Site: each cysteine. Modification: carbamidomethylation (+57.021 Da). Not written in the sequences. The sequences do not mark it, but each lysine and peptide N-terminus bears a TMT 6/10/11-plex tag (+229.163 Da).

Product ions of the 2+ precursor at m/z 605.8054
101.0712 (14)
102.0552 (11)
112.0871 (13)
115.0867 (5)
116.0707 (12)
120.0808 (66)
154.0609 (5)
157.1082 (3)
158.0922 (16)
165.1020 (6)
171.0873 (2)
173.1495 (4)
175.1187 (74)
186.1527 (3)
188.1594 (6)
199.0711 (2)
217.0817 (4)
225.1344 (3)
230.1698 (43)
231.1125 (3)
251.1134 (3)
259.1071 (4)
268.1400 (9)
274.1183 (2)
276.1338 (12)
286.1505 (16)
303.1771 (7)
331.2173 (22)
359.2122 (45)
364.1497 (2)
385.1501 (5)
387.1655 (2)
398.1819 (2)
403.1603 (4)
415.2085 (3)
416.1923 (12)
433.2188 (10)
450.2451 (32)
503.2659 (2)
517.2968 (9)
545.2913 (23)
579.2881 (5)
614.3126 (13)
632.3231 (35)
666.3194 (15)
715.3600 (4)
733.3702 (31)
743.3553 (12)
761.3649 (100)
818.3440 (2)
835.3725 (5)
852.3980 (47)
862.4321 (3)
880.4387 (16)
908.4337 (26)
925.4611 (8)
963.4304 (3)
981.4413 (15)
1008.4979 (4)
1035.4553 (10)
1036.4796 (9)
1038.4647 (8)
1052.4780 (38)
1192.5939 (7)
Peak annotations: 101.0712 Imm-Q | 102.0552 Imm-E | 112.0871 Imm-R-NH3 | 120.0808 Imm-F | 157.1082 y(1)-H2O | 158.0922 y(1)-NH3 | 175.1187 y(1) | 199.0711 int. SE-H2O | 217.0817 int. SE | 230.1698 whole tag | 274.1183 int. WS | 276.1338 int. FQ | 286.1505 y(2)-NH3 | 303.1771 y(2) | 331.2173 a(1) | 359.2122 b(1) | 364.1497 int. SEF | 385.1501 int. WSE-H2O | 403.1603 int. WSE | 433.2188 y(3)-NH3 | 450.2451 y(3) | 517.2968 a(2) | 545.2913 b(2) | 579.2881 y(4) | 614.3126 b(3)-H2O | 632.3231 b(3) | 666.3194 y(5) | 733.3702 a(4) | 743.3553 b(4)-H2O | 761.3649 b(4) | 835.3725 y(6)-NH3 | 852.3980 y(6) | 880.4387 a(5) | 908.4337 b(5)
Interpretation: EWSEFQR (0.99)
PTMs: only the fixed ones | Elemental formula: C52[13C]4H80N13[15N]O16 | Calculated mass: 1209.5981 Da | Explained intensity: 79% | Species: Staphylococcus aureus | Measured neutral mass: 1209.596 Da

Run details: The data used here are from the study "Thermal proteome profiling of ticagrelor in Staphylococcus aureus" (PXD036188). This sample is of Staphylococcus aureus origin. Sample details: tmt mix: ticagrelor doses and temperatures (2D thermal proteome profiling). Protease for the digest: trypsin. Measured on Q Exactive.